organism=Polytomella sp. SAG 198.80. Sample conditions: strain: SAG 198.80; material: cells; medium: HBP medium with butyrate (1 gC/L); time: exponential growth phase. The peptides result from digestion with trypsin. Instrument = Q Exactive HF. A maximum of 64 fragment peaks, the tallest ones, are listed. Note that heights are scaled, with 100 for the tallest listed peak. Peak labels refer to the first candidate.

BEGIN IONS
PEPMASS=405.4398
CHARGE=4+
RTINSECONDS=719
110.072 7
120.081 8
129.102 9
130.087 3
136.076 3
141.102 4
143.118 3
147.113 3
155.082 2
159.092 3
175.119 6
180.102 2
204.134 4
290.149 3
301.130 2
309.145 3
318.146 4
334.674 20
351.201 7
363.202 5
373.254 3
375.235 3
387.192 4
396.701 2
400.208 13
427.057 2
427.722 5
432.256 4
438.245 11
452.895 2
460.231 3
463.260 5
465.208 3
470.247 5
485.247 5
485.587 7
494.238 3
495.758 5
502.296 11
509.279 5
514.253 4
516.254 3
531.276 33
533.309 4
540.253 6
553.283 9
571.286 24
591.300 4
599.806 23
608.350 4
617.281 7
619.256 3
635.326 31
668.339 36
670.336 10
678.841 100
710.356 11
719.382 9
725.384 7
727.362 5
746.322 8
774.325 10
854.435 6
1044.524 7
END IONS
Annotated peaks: 147.113 [y1]; 204.134 [y2]; 351.201 [y3]; 571.286 [y5]; 668.339 [y6]; 334.674 [y6^2+]; 129.102 [y1-H2O]; 130.087 [y1-NH3]; 540.253 [precursor^3+]; 318.146 [int PGY]; 110.072 [imm(H)]; 120.081 [imm(F)]; 136.076 [imm(Y)]
Candidate: IM(+15.99)M(+15.99)DKYHPGYFGK [90%]
Modifications: oxidation on M2 and oxidation on M3; Formula: C74H107N17O20S2; Calculated monoisotopic mass: 1617.7320 Da; Precursor error: -1.2 ppm; Matched intensity: 24%; Measured neutral mass: 1617.730 Da